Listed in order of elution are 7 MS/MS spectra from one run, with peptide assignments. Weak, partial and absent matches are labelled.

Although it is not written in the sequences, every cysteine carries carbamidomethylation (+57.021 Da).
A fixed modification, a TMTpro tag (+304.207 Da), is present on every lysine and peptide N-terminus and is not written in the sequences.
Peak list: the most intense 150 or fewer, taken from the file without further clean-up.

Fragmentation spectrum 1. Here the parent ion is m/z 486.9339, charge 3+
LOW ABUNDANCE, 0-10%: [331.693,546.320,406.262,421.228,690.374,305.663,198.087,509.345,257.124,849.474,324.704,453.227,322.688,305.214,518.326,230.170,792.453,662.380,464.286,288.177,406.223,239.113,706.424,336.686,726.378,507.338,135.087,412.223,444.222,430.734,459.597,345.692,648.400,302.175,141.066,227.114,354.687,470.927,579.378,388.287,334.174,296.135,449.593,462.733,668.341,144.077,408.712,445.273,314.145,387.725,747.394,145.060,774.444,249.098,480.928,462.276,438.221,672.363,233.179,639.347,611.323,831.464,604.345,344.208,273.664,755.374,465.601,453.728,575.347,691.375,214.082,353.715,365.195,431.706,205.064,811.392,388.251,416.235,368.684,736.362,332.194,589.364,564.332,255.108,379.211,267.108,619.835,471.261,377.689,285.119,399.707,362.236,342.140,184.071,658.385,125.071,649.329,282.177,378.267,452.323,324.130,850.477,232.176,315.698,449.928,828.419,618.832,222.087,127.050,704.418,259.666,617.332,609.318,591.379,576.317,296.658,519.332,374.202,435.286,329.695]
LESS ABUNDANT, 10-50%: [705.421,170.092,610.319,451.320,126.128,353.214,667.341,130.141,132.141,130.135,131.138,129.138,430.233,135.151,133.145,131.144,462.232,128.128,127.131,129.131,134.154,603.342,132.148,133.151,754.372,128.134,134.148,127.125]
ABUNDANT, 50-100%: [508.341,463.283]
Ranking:
1) TGM(ox)GSGS(-h2o)AGK, 90%
Assigned peaks:
y(1): 451.320
y(2): 508.341
y(3): 579.378
y(4): 648.400
y(4)++: 324.704
y(5): 705.421
y(5)++: 353.214
y(6): 792.453
y(7): 849.474
b(1): 406.262
b(2): 463.283
b(3): 610.319
b(4): 667.341
b(5): 754.372
b(6): 811.392
y(4)-H2O++: 315.698
y(5)-H2O++: 344.208
y(6)-H2O: 774.444
y(6)-H2O++: 387.725
y(7)-H2O: 831.464
y(7)-H2O++: 416.235
b(2)-H2O: 445.273
b(3)-CH4SO: 546.320
b(4)-CH4SO: 603.342
b(4)-H2O: 649.329
b(5)-CH4SO: 690.374
b(5)-H2O: 736.362
b(6)-CH4SO: 747.394
a(1): 378.267
a(2): 435.286
a(4): 639.347
a(5): 726.378
p-CH4SO+++: 465.601
p-H2O+++: 480.928
int GS(-h2o): 127.050
int S(-h2o)A: 141.066
int GS: 145.060
int GS(-h2o)A: 198.087
int GM(ox): 205.064
int SGS(-h2o): 214.082
int GS(-h2o)AG: 255.108
int SGS(-h2o)A: 285.119
cleaved tag: 305.214
tag reporter: 126.128
tag reporter: 127.125
tag reporter: 127.131
tag reporter: 128.128
tag reporter: 128.134
tag reporter: 129.131
tag reporter: 129.138
tag reporter: 130.135
tag reporter: 130.141
tag reporter: 131.138
tag reporter: 131.144
tag reporter: 132.141
tag reporter: 132.148
tag reporter: 133.145
tag reporter: 133.151
tag reporter: 134.148
tag reporter: 134.154
tag reporter: 135.151
y(5)++ isotope: 353.715
y(1) isotope: 452.323
b(2) isotope: 464.286
y(2) isotope: 509.345
b(4)-CH4SO isotope: 604.345
b(3) isotope: 611.323
b(4) isotope: 668.341
b(5)-CH4SO isotope: 691.375
y(5) isotope: 706.424
b(5) isotope: 755.374
y(7) isotope: 850.477

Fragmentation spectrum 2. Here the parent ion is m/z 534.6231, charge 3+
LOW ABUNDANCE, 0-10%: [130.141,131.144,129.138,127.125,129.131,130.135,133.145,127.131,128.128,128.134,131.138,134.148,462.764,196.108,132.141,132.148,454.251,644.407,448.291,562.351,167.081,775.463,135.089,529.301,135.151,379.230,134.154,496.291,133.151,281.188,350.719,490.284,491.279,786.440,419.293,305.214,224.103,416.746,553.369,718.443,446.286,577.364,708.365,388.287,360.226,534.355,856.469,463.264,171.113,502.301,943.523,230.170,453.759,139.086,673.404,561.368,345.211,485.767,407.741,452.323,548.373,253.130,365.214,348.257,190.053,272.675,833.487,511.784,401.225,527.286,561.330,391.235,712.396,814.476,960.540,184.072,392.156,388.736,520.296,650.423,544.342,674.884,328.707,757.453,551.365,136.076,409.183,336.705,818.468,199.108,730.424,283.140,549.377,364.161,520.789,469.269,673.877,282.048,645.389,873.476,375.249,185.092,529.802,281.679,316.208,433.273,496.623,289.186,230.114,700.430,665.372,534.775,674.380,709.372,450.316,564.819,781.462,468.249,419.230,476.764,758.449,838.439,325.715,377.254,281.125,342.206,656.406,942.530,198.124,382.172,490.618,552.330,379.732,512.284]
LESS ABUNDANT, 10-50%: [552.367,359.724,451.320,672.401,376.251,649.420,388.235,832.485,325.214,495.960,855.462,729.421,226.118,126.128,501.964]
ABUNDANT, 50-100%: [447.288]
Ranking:
1) AAPQGGS(ph)PTK, 99%
Assigned peaks:
y(1): 451.320
y(2): 552.367
y(3): 649.420
y(3)++: 325.214
b(1): 376.251
b(2): 447.288
b(3): 544.342
b(4): 672.401
b(5): 729.421
b(6): 786.440
y(2)-H2O: 534.355
y(3)-H2O++: 316.208
y(4)-H3PO4: 718.443
y(4)-H3PO4++: 359.724
y(5)-H3PO4: 775.463
y(5)-H3PO4++: 388.235
y(6)-H3PO4: 832.485
y(6)-H3PO4++: 416.746
y(7)-H3PO4: 960.540
y(8)-H3PO4++: 529.301
y(9)-H3PO4++: 564.819
b(5)-NH3: 712.396
b(7)-H3PO4: 855.462
a(1): 348.257
a(2): 419.293
a(4): 644.407
a(6): 758.449
p-H3PO4+++: 501.964
int PT-CO: 171.113
int PQ-CO: 198.124
int PT: 199.108
int PQ: 226.118
int GGS(ph): 282.048
int PQG: 283.140
cleaved tag: 305.214
tag reporter: 126.128
tag reporter: 127.125
tag reporter: 127.131
tag reporter: 128.128
tag reporter: 128.134
tag reporter: 129.131
tag reporter: 129.138
tag reporter: 130.135
tag reporter: 130.141
tag reporter: 131.138
tag reporter: 131.144
tag reporter: 132.141
tag reporter: 132.148
tag reporter: 133.145
tag reporter: 133.151
tag reporter: 134.148
tag reporter: 134.154
tag reporter: 135.151
y(3)++ isotope: 325.715
y(4)-H3PO4++ isotope: 360.226
b(1) isotope: 377.254
y(5)-H3PO4++ isotope: 388.736
b(2) isotope: 448.291
y(1) isotope: 452.323
p-H3PO4+++ isotope: 502.301
y(8)-H3PO4++ isotope: 529.802
y(2) isotope: 553.369
y(3) isotope: 650.423
b(4) isotope: 673.404
b(5) isotope: 730.424
y(6)-H3PO4 isotope: 833.487
b(7)-H3PO4 isotope: 856.469

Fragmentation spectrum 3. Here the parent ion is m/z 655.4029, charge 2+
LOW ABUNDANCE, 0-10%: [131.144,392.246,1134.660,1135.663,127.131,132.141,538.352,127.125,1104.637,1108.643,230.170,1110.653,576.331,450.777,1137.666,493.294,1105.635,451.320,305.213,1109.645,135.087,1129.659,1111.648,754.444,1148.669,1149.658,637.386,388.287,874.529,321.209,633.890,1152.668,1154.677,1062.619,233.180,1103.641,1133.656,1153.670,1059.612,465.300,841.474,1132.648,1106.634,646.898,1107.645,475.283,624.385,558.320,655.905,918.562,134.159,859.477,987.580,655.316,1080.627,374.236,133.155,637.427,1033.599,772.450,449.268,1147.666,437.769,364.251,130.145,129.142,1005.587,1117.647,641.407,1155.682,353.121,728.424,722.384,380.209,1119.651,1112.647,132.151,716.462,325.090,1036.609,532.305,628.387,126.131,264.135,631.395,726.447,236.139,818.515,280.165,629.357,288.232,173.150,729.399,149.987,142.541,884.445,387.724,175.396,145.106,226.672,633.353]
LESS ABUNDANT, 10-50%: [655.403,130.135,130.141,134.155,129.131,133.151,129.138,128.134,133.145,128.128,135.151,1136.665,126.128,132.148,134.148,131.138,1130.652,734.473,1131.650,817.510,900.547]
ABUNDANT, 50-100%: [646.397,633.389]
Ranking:
1) STT(-h2o)PVSK, 90%
Assigned peaks:
y(1): 451.320
y(2): 538.352
y(4): 734.473
y(5): 817.510
y(6): 918.562
b(1): 392.246
b(2): 493.294
b(3): 576.331
b(5): 772.450
b(6): 859.477
y(4)-H2O: 716.462
y(6)-H2O: 900.547
y(6)-H2O++: 450.777
b(2)-H2O: 475.283
b(3)-H2O: 558.320
b(5)-H2O: 754.444
b(6)-H2O: 841.474
a(1): 364.251
a(2): 465.300
p-H2O++: 646.397
p++: 655.403
int T(-h2o)PV: 280.165
cleaved tag: 305.213
tag reporter: 126.128
tag reporter: 126.131
tag reporter: 127.125
tag reporter: 127.131
tag reporter: 128.128
tag reporter: 128.134
tag reporter: 129.131
tag reporter: 129.138
tag reporter: 129.142
tag reporter: 130.135
tag reporter: 130.141
tag reporter: 130.145
tag reporter: 131.138
tag reporter: 131.144
tag reporter: 132.141
tag reporter: 132.148
tag reporter: 132.151
tag reporter: 133.145
tag reporter: 133.151
tag reporter: 133.155
tag reporter: 134.148
tag reporter: 134.155
tag reporter: 134.159
tag reporter: 135.151
p-H2O++ isotope: 646.898
p++ isotope: 655.905
y(5) isotope: 818.515

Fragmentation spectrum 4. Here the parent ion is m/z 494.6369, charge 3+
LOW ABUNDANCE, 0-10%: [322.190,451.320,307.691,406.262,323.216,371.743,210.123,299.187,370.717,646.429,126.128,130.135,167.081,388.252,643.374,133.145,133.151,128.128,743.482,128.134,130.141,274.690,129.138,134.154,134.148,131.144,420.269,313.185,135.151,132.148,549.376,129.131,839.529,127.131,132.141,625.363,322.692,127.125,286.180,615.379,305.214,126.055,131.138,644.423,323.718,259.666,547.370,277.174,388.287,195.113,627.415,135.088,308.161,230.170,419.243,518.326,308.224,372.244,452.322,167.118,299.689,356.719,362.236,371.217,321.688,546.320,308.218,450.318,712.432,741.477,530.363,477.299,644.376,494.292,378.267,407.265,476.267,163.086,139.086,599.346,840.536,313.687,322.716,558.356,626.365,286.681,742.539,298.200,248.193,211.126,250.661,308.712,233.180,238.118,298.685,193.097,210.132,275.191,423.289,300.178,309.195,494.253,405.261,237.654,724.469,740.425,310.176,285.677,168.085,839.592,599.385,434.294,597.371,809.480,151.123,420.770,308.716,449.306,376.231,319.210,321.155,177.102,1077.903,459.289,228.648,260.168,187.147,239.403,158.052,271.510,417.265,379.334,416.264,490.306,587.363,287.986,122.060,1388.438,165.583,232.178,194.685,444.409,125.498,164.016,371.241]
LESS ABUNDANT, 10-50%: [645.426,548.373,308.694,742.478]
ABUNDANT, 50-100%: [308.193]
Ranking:
1) TAS(-h2o)PPPPPK, 85%
Assigned peaks:
y(1): 451.320
y(2): 548.373
y(2)++: 274.690
y(3): 645.426
y(3)++: 323.216
y(4): 742.478
y(4)++: 371.743
y(5): 839.529
y(5)++: 420.269
b(1): 406.262
b(2): 477.299
b(3): 546.320
b(4): 643.374
b(5): 740.425
y(1)-NH3: 434.294
y(2)-H2O: 530.363
y(3)-H2O: 627.415
y(4)-H2O: 724.469
b(2)-H2O: 459.289
b(4)-H2O: 625.363
a(1): 378.267
a(2): 449.306
a(3): 518.326
a(4): 615.379
a(5): 712.432
int AS(-h2o)P: 238.118
cleaved tag: 305.214
tag reporter: 126.128
tag reporter: 127.125
tag reporter: 127.131
tag reporter: 128.128
tag reporter: 128.134
tag reporter: 129.131
tag reporter: 129.138
tag reporter: 130.135
tag reporter: 130.141
tag reporter: 131.138
tag reporter: 131.144
tag reporter: 132.141
tag reporter: 132.148
tag reporter: 133.145
tag reporter: 133.151
tag reporter: 134.148
tag reporter: 134.154
tag reporter: 135.151
y(2)++ isotope: 275.191
y(3)++ isotope: 323.718
y(4)++ isotope: 372.244
b(1) isotope: 407.265
y(5)++ isotope: 420.770
y(1) isotope: 452.322
y(2) isotope: 549.376
b(4)-H2O isotope: 626.365
b(4) isotope: 644.376
y(3) isotope: 646.429
y(4) isotope: 743.482
y(5) isotope: 840.536

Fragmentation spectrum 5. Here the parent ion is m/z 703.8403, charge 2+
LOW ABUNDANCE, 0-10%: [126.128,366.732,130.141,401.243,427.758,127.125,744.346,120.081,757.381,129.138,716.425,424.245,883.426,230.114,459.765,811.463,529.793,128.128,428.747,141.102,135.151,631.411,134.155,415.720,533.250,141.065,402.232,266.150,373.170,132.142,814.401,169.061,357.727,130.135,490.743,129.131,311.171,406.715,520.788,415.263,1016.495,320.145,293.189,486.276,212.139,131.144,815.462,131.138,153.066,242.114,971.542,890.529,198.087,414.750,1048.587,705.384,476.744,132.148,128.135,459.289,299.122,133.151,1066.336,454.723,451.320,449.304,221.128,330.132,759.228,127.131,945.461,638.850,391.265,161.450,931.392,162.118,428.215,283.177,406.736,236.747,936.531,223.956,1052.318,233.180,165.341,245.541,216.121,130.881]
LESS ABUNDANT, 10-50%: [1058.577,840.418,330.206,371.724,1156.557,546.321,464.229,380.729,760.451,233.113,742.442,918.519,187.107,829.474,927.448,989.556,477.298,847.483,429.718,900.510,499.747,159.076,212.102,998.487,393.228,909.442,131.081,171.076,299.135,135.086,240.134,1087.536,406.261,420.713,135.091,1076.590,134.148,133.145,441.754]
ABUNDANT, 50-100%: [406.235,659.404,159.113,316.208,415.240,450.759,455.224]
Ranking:
1) TAS(ph)LTSAASVD, 99%
Assigned peaks:
y(2): 233.113
y(3): 320.145
b(1): 406.261
b(2): 477.298
b(4): 757.381
b(6): 945.461
b(7): 1016.495
b(8): 1087.536
y(4)-H2O: 373.170
b(2)-H2O: 459.289
b(3)-H3PO4: 546.321
b(4)-H3PO4: 659.404
b(5)-H3PO4: 760.451
b(5)-H2O: 840.418
b(6)-H3PO4: 847.483
b(6)-H2O: 927.448
b(7)-H3PO4: 918.519
b(7)-H2O: 998.487
b(8)-H3PO4: 989.556
b(9)-H3PO4: 1076.590
b(9)-H2O: 1156.557
a(2): 449.304
int SAA-H2O: 212.102
int SAA: 230.114
tag reporter: 126.128
tag reporter: 127.125
tag reporter: 127.131
tag reporter: 128.128
tag reporter: 128.135
tag reporter: 129.131
tag reporter: 129.138
tag reporter: 130.135
tag reporter: 130.141
tag reporter: 131.138
tag reporter: 131.144
tag reporter: 132.142
tag reporter: 132.148
tag reporter: 133.145
tag reporter: 133.151
tag reporter: 134.148
tag reporter: 134.155
tag reporter: 135.151

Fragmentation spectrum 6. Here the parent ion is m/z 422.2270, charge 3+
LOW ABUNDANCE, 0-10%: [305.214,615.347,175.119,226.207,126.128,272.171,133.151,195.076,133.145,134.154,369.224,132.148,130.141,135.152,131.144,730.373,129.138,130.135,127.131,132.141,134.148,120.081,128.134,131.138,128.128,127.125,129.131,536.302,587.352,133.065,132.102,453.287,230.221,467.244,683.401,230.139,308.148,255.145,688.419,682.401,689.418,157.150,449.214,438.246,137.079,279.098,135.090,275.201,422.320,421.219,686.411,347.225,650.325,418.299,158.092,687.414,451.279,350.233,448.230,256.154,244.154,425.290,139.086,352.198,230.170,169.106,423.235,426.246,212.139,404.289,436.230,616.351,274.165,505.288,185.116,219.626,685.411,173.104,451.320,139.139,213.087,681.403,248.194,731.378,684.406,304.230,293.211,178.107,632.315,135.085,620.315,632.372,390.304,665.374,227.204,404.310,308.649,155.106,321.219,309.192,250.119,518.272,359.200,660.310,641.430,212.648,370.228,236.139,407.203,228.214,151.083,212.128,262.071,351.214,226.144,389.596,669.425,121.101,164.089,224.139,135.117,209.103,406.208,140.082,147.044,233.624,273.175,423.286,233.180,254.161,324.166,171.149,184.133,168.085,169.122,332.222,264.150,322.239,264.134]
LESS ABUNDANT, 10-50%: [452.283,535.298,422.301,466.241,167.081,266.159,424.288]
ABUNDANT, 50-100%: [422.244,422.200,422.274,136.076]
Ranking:
1) FYDPS(-h2o)PPR, 90%
Assigned peaks:
y(1): 175.119
y(2): 272.171
y(3): 369.224
y(3)++: 185.116
y(4): 438.246
y(4)++: 219.626
y(5): 535.298
y(6): 650.325
b(1): 452.283
b(2): 615.347
b(3): 730.373
y(1)-NH3: 158.092
y(2)-H2O: 254.161
y(2)-NH3: 255.145
y(3)-H2O: 351.214
y(3)-NH3: 352.198
y(5)-NH3: 518.272
y(6)-H2O: 632.315
a(1): 424.288
a(2): 587.352
int PS(-h2o)-CO: 139.086
int PS(-h2o): 167.081
int DP: 213.087
int PS(-h2o)P: 264.134
int YD: 279.098
imm(F): 120.081
imm(Y): 136.076
cleaved tag: 305.214
tag reporter: 126.128
tag reporter: 127.125
tag reporter: 127.131
tag reporter: 128.128
tag reporter: 128.134
tag reporter: 129.131
tag reporter: 129.138
tag reporter: 130.135
tag reporter: 130.141
tag reporter: 131.138
tag reporter: 131.144
tag reporter: 132.141
tag reporter: 132.148
tag reporter: 133.145
tag reporter: 133.151
tag reporter: 134.148
tag reporter: 134.154
tag reporter: 135.152
imm(Y) isotope: 137.079
int PS(-h2o) isotope: 168.085
y(2) isotope: 273.175
y(3) isotope: 370.228
a(1) isotope: 425.290
b(1) isotope: 453.287
y(5) isotope: 536.302
b(2) isotope: 616.351
b(3) isotope: 731.378

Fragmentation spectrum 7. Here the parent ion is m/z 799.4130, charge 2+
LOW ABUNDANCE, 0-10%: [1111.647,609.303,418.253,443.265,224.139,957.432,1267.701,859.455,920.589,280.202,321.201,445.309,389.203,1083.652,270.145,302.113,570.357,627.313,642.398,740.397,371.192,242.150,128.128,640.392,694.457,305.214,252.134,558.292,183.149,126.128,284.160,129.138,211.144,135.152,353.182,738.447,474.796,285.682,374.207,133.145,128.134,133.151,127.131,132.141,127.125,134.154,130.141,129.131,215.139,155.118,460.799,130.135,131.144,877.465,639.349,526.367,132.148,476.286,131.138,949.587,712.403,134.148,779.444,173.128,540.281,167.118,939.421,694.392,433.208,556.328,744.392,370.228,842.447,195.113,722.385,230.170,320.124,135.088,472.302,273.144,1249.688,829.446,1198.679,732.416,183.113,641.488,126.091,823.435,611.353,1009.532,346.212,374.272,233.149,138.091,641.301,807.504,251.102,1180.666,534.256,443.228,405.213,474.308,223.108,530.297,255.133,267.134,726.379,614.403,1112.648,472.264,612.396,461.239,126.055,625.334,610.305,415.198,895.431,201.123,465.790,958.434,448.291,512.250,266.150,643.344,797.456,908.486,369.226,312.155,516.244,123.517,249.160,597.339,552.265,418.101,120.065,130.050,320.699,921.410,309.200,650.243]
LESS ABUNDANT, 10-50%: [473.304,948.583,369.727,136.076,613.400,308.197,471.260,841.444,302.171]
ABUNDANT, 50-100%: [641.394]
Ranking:
1) PAPAPPLYSS(ph)LT, 50%
2) PAPAPPLYS(ph)SLT, 25%
3) PAPAPPLYSSLT(ph), 20%
Positional isomers that this scan does not fully resolve.
Assigned peaks, assuming the first:
y(1): 120.065
y(2): 233.149
y(5): 650.243
y(8): 957.432
b(2): 473.304
b(3): 570.357
b(4): 641.394
b(5): 738.447
b(7): 948.583
b(8): 1111.647
b(9): 1198.679
y(2)-H2O: 215.139
y(3)-H3PO4: 302.171
y(4)-H3PO4: 389.203
y(5)-H3PO4: 552.265
y(8)-H3PO4: 859.455
y(8)-H2O: 939.421
b(9)-H2O: 1180.666
b(10)-H3PO4: 1267.701
a(1): 374.272
a(2): 445.309
a(4): 613.400
a(7): 920.589
a(8): 1083.652
int PP-CO: 167.118
int PL-CO: 183.149
int PP: 195.113
int PL: 211.144
int YS-CO: 223.108
int YS: 251.102
int PAP: 266.150
int PPL: 308.197
int PLY: 374.207
int YSS(ph): 418.101
int PLYS: 461.239
int PPLY: 471.260
int PAPPL: 476.286
int PPLYS: 558.292
int PAPPLY: 639.349
imm(Y): 136.076
cleaved tag: 305.214
tag reporter: 126.128
tag reporter: 127.125
tag reporter: 127.131
tag reporter: 128.128
tag reporter: 128.134
tag reporter: 129.131
tag reporter: 129.138
tag reporter: 130.135
tag reporter: 130.141
tag reporter: 131.138
tag reporter: 131.144
tag reporter: 132.141
tag reporter: 132.148
tag reporter: 133.145
tag reporter: 133.151
tag reporter: 134.148
tag reporter: 134.154
tag reporter: 135.152
int PPL isotope: 309.200
int PPLY isotope: 472.264
b(2) isotope: 474.308
a(4) isotope: 614.403
b(4) isotope: 642.398
b(7) isotope: 949.587
y(8) isotope: 958.434
b(8) isotope: 1112.648

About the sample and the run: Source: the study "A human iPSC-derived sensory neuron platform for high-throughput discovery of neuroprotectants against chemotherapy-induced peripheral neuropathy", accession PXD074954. The sample originates from Homo sapiens. Conditions of this sample: run type: fraction series; extract: Fe-NTA phosphopeptide enrichment; fraction: 20. The protease here was trypsin. Acquired on Orbitrap Ascend with HCD.